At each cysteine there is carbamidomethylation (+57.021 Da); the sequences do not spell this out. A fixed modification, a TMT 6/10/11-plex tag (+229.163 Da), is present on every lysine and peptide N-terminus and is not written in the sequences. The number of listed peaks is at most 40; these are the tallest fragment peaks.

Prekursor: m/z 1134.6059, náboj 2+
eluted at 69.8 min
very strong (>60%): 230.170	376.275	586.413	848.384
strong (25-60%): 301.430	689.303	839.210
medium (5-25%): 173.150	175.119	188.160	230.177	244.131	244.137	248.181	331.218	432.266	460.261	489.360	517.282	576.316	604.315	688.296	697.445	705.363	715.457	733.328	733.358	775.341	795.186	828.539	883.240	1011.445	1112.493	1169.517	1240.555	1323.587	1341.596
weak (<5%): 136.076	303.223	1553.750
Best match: TEGSEDYTGATVIEPLK - 99%
Chemical formula: C94[13C]8H164N20[15N]2O35
Calculated mass: 2267.1939 Da
Source protein: DNA polymerase delta catalytic subunit (Pold1, P52431)
Location: 573-589
Taxon: Mus musculus
Measured neutral mass: 2267.197 Da
Fragment matches: immonium Y (136.076) | whole tag (230.170) | a1 (303.223) | b1 (331.218) | y1 (376.275) | a2 (432.266) | b2 (460.261) | y2 (489.360) | b3 (517.282) | a4 (576.316) | y3 (586.413) | b4 (604.315) | y4-H2O (697.445) | a5 (705.363) | y4 (715.457) | b5 (733.358) | y5 (828.539) | b6 (848.384) | b7 (1011.445) | b8 (1112.493) | b9 (1169.517) | b10 (1240.555) | b11-H2O (1323.587) | b11 (1341.596) | b13 (1553.750)

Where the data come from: Organism of origin: Mus musculus. Experimental condition: run type: fraction series; material: hippocampus; time: 12 months of age; extract: RIPA-insoluble fraction (8 M urea, 2% SDS); tmt mix: wild type and N40K transgenic; fraction: 30. The sample was digested using trypsin. Data were collected with HCD fragmentation on Q Exactive HF.